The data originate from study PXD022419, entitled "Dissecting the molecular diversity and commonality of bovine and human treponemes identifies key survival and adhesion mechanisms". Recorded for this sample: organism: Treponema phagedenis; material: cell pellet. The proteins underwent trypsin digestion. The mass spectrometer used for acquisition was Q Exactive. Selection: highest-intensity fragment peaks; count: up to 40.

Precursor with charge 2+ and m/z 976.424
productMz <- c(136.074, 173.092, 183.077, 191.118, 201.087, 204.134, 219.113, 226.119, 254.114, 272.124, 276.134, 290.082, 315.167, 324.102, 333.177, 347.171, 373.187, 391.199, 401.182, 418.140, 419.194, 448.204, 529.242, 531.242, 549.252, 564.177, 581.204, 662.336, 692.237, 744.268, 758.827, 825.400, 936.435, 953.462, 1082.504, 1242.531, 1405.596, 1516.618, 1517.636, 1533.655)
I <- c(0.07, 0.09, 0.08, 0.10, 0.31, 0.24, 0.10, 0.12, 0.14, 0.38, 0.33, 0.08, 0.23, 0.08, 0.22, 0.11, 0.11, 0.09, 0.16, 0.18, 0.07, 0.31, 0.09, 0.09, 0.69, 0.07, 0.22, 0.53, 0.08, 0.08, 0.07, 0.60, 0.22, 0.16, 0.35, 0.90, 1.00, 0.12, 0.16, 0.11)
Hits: {"EAAFQYC[+57.0215]EQYLTDEGK": "99%"}
PTMs: carbamidomethylation on C7; Formula: C85H122N20O31S; Theoretical neutral mass: 1950.8306 Da; Cleavages seen: 13 of 15; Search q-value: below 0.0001; Protein: Uncharacterized protein (FUT82_10905, A0A0B7GVF9)
Peak annotations: 1405.596: y11; 1242.531: y10; 549.252: y5; 825.400: y7; 662.336: y6; 272.124: b3; 1082.504: y9; 276.134: internal FQ; 448.204: y4; 201.087: b2; 204.134: y2; 315.167: y3-H2O; 936.435: y8-NH3; 581.204: internal QYC[+57.0215]E; 333.177: y3; 418.140: internal C[+57.0215]EQ; 401.182: b4-H2O; 953.462: y8; 254.114: b3-H2O; 1516.618: y12-NH3; 1533.655: y12; 347.171: internal AFQ; 219.113: internal AF; 191.118: internal AF-CO; 529.242: b5-H2O; 173.092: a2; 391.199: a4; 531.242: y5-H2O; 324.102: internal YC[+57.0215]; 290.082: internal C[+57.0215]E; 183.077: b2-H2O; 419.194: b4; 136.074: immonium Y